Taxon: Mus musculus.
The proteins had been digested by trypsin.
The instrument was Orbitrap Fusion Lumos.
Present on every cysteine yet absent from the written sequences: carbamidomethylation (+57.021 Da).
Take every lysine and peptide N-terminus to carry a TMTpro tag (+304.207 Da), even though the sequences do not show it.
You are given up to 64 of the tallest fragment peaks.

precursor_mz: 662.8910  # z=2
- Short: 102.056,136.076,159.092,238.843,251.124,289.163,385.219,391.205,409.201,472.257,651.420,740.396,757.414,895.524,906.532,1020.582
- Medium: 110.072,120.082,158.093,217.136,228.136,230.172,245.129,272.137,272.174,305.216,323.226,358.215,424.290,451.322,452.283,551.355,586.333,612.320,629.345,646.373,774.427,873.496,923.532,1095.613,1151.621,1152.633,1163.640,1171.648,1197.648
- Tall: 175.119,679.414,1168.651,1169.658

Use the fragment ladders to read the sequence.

In neutral form, the 2+ precursor at m/z 662.8910 has a mass of 1323.767 Da.

With water plus a proton (19.018) as the starting point, the y ladder from the C-terminus reads:
y1 175.119: +156.101 = R
y2 289.163: +114.044 = N
y ion 646.373: +357.210 = unidentified residues
y ion 774.427: +128.054 = Q
y ion 873.496: +99.069 = V
Delta mass, final y ion to intact peptide (MH+): 451.28 = F with the terminal +304.21

We read the b series from the N-terminus, starting from a proton (1.007):
b1 452.283: +451.276 = F with the terminal +304.21
b2 551.355: +99.072 = V
b3 679.414: +128.059 = Q
b5 923.532: +244.118 = perhaps F + P, or L/I + M (order unknown)
Interval from the last b ion to the full peptide (MH+ less H2O): 383.23 = unidentified residues

Given the precursor mass, the b ion at 923.532 and the y ion at 289.163 break bonds that are 113.09 apart: L/I

Combined: FVQ<gap 244.118>LNR. These steps give only the mass of each gap. Any L could be I.

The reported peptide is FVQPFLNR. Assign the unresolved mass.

- PF: calculated 244.121, observed 244.118
Whole peptide: calculated 1323.762 Da, measured 1323.767.

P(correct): 99%
Ions assigned: {"Imm-F": 120.082, "y1-NH3": 158.093, "y1": 175.119, "y2-NH3": 272.137, "y2": 289.163, "cleaved tag": 305.216, "internal PFL": 358.215, "y3-NH3": 385.219, "a1": 424.290, "b1": 452.283, "internal VQPF": 472.257, "b2": 551.355, "y5-NH3": 629.345, "y5": 646.373, "a3": 651.420, "b3": 679.414, "y6": 774.427, "y7": 873.496, "b5": 923.532}